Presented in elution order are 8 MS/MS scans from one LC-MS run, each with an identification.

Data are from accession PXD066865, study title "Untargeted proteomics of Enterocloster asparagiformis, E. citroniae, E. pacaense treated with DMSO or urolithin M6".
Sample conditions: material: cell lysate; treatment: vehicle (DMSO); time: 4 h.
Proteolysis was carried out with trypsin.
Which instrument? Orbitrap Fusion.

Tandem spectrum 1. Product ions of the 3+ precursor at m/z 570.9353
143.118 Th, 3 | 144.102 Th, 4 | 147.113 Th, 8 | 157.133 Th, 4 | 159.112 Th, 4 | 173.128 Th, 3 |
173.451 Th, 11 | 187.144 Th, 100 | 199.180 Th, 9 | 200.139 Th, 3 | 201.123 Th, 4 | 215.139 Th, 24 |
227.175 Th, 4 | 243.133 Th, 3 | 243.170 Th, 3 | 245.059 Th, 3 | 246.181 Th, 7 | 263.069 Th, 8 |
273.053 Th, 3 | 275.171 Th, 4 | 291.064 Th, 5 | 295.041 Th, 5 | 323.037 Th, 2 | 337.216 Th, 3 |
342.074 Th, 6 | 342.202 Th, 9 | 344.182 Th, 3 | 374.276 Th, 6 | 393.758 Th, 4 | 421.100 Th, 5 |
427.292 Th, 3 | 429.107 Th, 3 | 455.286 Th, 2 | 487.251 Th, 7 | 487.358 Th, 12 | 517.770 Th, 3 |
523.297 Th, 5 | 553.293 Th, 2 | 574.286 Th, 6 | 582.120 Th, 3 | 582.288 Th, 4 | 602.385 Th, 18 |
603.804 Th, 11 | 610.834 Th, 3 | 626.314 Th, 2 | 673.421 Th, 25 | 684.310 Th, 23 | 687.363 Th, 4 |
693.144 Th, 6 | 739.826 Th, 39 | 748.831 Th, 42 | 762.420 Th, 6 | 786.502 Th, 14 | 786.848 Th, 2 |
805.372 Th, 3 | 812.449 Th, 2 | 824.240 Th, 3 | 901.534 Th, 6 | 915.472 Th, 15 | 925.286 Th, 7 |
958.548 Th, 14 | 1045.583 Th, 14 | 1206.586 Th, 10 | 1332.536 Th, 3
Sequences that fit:
- TLEC[+58.0055]C[+58.0055]SGDLADLKVK, probability 90%
What each peak is: y1 (147.113); y2 (246.181); y3 (374.276); y4 (487.358); y5 (602.385); y6 (673.421); y6++ (337.216); y7 (786.502); y7++ (393.758); y8 (901.534); y9 (958.548); y10 (1045.583); y10++ (523.297); y11 (1206.586); y11++ (603.804); y12++ (684.310); y13++ (748.831); y14++ (805.372); b2 (215.139); b3 (344.182); b8 (925.286); y13-H2O++ (739.826); a2 (187.144); LE internal (243.133); EC[+58.0055]-CO internal (263.069); EC[+58.0055]-H2O internal (273.053); EC[+58.0055] internal (291.064); C[+58.0055]C[+58.0055]-CO internal (295.041); C[+58.0055]C[+58.0055] internal (323.037); C[+58.0055]SGD internal (421.100)

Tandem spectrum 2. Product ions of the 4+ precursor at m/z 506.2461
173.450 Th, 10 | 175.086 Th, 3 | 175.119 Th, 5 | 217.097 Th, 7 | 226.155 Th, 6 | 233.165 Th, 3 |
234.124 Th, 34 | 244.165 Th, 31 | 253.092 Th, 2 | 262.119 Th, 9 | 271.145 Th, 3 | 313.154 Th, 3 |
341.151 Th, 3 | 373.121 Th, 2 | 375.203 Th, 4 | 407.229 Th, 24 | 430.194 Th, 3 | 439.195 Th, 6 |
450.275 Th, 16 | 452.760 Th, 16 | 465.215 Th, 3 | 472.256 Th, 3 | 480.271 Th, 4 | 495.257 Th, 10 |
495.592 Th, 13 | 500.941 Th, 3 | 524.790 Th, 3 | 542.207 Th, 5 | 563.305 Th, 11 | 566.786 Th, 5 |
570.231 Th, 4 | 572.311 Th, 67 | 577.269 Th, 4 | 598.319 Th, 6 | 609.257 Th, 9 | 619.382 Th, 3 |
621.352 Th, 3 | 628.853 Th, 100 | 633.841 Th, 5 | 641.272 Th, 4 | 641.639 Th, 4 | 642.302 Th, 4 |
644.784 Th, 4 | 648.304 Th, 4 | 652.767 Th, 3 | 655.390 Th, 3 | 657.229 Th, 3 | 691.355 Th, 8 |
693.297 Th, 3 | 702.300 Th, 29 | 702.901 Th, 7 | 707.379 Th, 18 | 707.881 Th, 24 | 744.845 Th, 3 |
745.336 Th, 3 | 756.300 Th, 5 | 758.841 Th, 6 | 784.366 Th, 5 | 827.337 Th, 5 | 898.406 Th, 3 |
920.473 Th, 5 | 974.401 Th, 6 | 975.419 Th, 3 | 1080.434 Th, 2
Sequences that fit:
- VSHDMADAFKDADIVYPK, probability 99%
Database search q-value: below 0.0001
Residues the ladder does not order: S2-D4, D11-A12, P17-K18
What each peak is: y2 (244.165); y3 (407.229); y5 (619.382); y8 (920.473); y9++ (524.790); y10++ (598.319); y11++ (633.841); y12++ (691.355); y17+++ (641.639); b4 (439.195); b5 (570.231); b6 (641.272); b7 (756.300); b8 (827.337); b9 (974.401); b12++ (644.784); b12+++ (430.194); b13++ (702.300); b14++ (758.841); y2-H2O (226.155); b13-H2O++ (693.297)

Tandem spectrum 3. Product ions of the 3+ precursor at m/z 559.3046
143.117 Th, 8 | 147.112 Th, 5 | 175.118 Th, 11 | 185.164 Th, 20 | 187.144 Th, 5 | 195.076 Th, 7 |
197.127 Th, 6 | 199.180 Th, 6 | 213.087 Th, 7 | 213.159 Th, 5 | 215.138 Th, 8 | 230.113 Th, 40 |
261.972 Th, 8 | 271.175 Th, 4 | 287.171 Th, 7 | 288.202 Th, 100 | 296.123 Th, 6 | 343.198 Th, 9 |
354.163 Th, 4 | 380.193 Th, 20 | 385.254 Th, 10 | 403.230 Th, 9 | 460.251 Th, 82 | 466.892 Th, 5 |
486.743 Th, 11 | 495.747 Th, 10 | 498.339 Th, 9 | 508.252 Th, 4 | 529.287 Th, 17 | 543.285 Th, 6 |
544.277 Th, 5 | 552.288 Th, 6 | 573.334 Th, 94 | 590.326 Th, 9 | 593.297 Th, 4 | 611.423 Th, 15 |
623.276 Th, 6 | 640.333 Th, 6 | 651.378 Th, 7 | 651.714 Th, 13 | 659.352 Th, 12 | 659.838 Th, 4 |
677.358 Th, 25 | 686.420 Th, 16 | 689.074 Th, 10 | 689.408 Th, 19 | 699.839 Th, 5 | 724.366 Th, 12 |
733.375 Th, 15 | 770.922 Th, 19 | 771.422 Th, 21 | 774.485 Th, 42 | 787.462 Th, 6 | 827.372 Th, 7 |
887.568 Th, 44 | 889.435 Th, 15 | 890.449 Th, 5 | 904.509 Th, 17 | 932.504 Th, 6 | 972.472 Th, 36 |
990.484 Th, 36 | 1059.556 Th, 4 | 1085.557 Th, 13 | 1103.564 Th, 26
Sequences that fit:
- LEHPISPDTLIGDLR, probability 99%
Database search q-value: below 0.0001
Species: Enterocloster hominis
Residues the ladder does not order: L1-H3, P4-I5, P7-D8
What each peak is: y1 (175.118); y2 (288.202); y3 (403.230); y4 (460.251); y5 (573.334); y5++ (287.171); y6 (686.420); y7 (787.462); b3 (380.193); b5 (590.326); b6 (677.358); b8 (889.435); b9 (990.484); b9++ (495.747); b10 (1103.564); b10++ (552.288); y2-NH3 (271.175); b6-H2O (659.352); b9-H2O (972.472); b9-H2O++ (486.743); b10-H2O (1085.557); b10-H2O++ (543.285); a2 (215.138); PD internal (213.087)

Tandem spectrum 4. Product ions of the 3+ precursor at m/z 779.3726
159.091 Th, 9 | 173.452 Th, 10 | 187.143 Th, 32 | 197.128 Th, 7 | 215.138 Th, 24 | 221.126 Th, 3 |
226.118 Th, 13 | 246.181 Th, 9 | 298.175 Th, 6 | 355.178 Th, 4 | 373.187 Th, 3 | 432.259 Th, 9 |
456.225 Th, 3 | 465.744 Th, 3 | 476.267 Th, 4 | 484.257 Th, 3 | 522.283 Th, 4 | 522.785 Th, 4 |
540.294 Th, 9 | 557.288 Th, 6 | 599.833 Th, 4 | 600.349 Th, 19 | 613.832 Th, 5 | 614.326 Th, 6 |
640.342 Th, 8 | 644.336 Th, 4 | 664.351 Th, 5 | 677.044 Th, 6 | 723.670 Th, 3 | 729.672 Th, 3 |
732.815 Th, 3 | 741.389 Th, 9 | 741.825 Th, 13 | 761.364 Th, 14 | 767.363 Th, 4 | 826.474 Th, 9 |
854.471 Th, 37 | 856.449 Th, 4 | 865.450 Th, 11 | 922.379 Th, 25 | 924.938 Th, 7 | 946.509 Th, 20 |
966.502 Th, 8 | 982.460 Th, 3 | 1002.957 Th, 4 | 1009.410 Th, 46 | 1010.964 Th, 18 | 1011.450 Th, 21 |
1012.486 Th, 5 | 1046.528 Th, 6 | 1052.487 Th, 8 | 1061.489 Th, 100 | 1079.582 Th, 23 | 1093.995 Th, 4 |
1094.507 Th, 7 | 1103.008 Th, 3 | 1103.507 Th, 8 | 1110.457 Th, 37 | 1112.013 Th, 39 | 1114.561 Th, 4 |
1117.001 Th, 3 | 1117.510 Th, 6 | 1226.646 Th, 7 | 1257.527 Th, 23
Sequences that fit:
- ITTGDRPLPQFTSC[+58.0055]C[+58.0055]PAWVK, probability 90%
Species: Enterocloster hominis
What each peak is: y2 (246.181); y3 (432.259); y5 (600.349); y6 (761.364); y7 (922.379); y8 (1009.410); y9 (1110.457); y10 (1257.527); y12++ (741.825); y15++ (924.938); y16++ (982.460); y17++ (1010.964); y18++ (1061.489); y19++ (1112.013); b2 (215.138); b6 (644.336); b7 (741.389); b8 (854.471); b9++ (476.267); b10 (1079.582); b10++ (540.294); b11 (1226.646); b11++ (613.832); b12++ (664.351); y12-H2O++ (732.815); y18-H2O++ (1052.487); y19-H2O++ (1103.008); y19-NH3++ (1103.507); b2-H2O (197.128); b3-H2O (298.175); a2 (187.143); a8 (826.474); PQ internal (226.118); PAW internal (355.178); PQF internal (373.187); imm. W (159.091)

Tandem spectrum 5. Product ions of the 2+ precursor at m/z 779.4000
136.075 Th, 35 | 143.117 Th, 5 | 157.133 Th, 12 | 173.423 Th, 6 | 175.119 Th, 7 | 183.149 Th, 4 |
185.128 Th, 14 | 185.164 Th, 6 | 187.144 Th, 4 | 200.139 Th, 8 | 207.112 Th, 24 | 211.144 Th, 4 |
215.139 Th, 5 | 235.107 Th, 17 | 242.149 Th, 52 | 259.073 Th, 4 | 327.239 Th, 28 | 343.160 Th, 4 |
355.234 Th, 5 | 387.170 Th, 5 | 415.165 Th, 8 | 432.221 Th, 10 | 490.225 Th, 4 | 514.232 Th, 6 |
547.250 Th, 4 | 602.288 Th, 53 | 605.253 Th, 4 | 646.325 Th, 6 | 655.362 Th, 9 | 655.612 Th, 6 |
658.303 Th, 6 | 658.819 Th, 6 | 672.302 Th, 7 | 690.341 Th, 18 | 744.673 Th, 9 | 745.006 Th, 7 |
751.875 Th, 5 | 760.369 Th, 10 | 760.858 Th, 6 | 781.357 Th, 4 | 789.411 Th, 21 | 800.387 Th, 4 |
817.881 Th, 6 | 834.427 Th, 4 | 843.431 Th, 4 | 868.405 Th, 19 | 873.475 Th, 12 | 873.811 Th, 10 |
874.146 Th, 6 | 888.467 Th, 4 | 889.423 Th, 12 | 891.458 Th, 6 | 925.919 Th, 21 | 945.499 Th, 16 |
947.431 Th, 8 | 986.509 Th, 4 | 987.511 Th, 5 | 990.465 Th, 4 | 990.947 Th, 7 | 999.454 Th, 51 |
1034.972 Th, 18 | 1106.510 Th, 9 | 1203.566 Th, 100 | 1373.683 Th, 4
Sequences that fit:
- ALGLPC[+58.0055]GVVGEVTER, probability 90%
Species: [Clostridium] asparagiforme
What each peak is: y1 (175.119); y6 (690.341); y7 (789.411); y8 (888.467); y9 (945.499); y10 (1106.510); y11 (1203.566); y11++ (602.288); y13 (1373.683); b2 (185.128); b3 (242.149); b4 (355.234); a2 (157.133); a4 (327.239); LP-CO internal (183.149); LP internal (211.144); PC[+58.0055] internal (259.073); PC[+58.0055]GV internal (415.165); PC[+58.0055]GVV internal (514.232)

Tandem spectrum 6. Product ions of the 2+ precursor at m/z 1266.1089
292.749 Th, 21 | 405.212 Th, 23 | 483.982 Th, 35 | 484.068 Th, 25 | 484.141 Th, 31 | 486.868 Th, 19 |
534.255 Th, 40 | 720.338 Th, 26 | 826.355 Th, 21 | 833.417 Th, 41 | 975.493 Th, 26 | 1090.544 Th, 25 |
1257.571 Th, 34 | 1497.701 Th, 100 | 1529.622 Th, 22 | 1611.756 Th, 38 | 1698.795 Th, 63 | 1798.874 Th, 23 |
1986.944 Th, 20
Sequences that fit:
- IYQEWLSNPYFDEATKEELR, probability 90%
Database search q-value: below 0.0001
Species: Enterocloster citroniae
Residues the ladder does not order: I1-Q3, P9-F11, E13-R20
What each peak is: y8 (975.493); y9 (1090.544); y12 (1497.701); y13 (1611.756); y14 (1698.795); b3 (405.212); b4 (534.255); b5 (720.338); b6 (833.417); precursor-NH3++ (1257.571)

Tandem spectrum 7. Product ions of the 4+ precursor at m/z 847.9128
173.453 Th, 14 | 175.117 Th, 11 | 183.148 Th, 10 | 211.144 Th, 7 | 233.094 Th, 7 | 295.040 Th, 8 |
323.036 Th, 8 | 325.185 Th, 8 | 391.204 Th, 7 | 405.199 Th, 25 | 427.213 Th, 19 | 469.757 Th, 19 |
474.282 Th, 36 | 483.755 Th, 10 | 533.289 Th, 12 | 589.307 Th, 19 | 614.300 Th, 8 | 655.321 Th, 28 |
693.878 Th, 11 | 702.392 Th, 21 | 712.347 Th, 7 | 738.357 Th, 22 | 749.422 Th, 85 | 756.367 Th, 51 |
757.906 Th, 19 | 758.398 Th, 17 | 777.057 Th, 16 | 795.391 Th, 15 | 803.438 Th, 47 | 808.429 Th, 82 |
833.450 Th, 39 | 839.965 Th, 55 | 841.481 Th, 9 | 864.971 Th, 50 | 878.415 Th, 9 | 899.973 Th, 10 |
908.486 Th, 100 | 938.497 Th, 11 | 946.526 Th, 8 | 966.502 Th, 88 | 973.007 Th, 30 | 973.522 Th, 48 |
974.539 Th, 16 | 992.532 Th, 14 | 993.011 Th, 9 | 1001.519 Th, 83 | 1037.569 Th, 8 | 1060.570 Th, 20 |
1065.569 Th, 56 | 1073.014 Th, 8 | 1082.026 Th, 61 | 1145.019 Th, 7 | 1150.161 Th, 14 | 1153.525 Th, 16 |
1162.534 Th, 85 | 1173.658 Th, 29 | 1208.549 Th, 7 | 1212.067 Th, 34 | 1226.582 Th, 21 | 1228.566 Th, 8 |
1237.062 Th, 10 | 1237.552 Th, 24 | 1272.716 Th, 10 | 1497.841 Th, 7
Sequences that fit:
- AFEHGITPIVC[+58.0055]C[+58.0055]GESLTQREQGITIDWIR, probability 90%
What each peak is: y1 (175.117); y3 (474.282); y4 (589.307); y5 (702.392); y6 (803.438); y11++ (693.878); y12++ (757.906); y13++ (808.429); y14++ (864.971); y15++ (908.486); y16++ (973.007); y17++ (1001.519); y18++ (1082.026); y19++ (1162.534); y20++ (1212.067); b6 (655.321); b7 (756.367); b8++ (427.213); b9 (966.502); b9++ (483.755); b10 (1065.569); b10++ (533.289); b11 (1226.582); b21++ (1208.549); b22++ (1237.062); y15-NH3++ (899.973); y17-NH3++ (993.011); y18-H2O++ (1073.014); y19-H2O++ (1153.525); b7-H2O (738.357); a10 (1037.569); PI-CO internal (183.148); PI internal (211.144); C[+58.0055]C[+58.0055]-CO internal (295.040); C[+58.0055]C[+58.0055] internal (323.036); b22++ isotope (1237.552)

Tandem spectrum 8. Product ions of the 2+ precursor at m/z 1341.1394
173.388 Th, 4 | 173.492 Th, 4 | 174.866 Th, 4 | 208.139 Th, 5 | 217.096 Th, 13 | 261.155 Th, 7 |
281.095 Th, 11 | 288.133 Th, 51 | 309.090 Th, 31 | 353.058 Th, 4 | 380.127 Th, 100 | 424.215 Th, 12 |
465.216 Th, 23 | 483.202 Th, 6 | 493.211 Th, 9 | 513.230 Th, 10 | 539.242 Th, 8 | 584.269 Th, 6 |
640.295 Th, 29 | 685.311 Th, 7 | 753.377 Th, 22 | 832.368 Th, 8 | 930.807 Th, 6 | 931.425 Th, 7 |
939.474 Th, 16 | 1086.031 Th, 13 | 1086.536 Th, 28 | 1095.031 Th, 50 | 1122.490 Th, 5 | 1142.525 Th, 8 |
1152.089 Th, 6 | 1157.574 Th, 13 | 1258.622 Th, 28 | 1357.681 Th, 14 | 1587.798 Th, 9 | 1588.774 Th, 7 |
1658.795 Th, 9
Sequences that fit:
- FC[+58.0055]AIPSTSGTATEVTAFSVITDYNK, probability 90%
Species: [Clostridium] asparagiforme
What each peak is: y2 (261.155); y3 (424.215); y4 (539.242); y5 (640.295); y6 (753.377); y8 (939.474); y9 (1086.536); y10 (1157.574); y11 (1258.622); y12 (1357.681); y14 (1587.798); y15 (1658.795); y21++ (1095.031); b2 (309.090); b3 (380.127); b4 (493.211); y21-H2O++ (1086.031); a2 (281.095); a4 (465.216)